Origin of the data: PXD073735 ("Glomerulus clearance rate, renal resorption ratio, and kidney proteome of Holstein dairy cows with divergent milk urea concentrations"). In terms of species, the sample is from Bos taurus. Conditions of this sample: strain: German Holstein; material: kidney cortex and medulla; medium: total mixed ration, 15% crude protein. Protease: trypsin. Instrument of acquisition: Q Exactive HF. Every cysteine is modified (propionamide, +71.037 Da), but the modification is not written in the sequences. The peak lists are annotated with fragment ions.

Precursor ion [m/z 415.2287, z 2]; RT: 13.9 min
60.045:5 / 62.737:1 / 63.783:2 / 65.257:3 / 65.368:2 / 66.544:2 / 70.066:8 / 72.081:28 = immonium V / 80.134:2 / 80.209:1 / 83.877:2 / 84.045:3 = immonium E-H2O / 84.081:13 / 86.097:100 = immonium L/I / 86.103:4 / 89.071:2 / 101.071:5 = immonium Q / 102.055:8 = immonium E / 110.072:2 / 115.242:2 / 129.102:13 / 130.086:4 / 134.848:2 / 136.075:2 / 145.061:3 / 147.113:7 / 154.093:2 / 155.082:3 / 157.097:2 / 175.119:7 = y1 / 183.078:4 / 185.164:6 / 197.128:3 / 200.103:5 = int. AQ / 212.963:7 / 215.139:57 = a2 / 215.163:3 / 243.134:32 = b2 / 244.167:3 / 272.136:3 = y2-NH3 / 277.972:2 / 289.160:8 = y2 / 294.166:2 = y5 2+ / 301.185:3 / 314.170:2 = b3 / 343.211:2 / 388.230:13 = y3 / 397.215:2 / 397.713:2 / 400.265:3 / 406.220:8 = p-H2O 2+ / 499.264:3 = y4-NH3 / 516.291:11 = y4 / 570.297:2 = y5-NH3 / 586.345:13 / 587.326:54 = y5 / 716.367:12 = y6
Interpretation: LEAQVNR (0.99)
Modifications: none; Formula: C34H60N12O12; Theoretical neutral mass: 828.4454 Da; Error: -3.0 ppm; Share of listed intensity explained: 72%; Bonds covered: 6 of 6; Species: Bos taurus; Order not shown by the fragments: none